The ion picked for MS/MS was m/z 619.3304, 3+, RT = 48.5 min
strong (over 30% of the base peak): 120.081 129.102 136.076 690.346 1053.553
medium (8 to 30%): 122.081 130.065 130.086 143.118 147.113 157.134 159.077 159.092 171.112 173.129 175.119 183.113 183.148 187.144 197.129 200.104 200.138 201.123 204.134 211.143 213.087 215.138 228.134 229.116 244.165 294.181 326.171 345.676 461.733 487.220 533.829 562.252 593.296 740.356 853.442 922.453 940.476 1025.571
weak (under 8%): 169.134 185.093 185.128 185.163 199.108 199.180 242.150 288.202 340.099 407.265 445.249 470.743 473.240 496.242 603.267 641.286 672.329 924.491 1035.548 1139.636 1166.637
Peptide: EERPEVLSLIPPYEGK (60%); alternatively EERPEVLSLLPPYEGK (35%)
Mass alone cannot separate the I and L versions.
Observed mass: 1854.969 Da
Explained peaks for the first candidate: y1-H2O = 129.102, y1-NH3 = 130.086, imm. Y = 136.076, y1 = 147.113, internal-LS-CO = 173.129, internal-LS-H2O = 183.113, internal-IP-CO = 183.148, internal-LS = 201.123, y2 = 204.134, internal-IP = 211.143, internal-EV = 229.116, internal-PEV = 326.171, y6 2+ = 345.676, b8-H2O 2+ = 461.733, b8 2+ = 470.743, internal-PPYE = 487.220, y4 = 496.242, y5 = 593.296, b5 = 641.286, y6-H2O = 672.329, y6 = 690.346, b6 = 740.356, b7 = 853.442, b8-H2O = 922.453, b8 = 940.476, b9-H2O = 1035.548, b9 = 1053.553, b10 = 1166.637

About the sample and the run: This one is from Arabidopsis thaliana. The proteins had been digested by trypsin. Fragmentation by HCD; spectra measured on Orbitrap Exploris 480.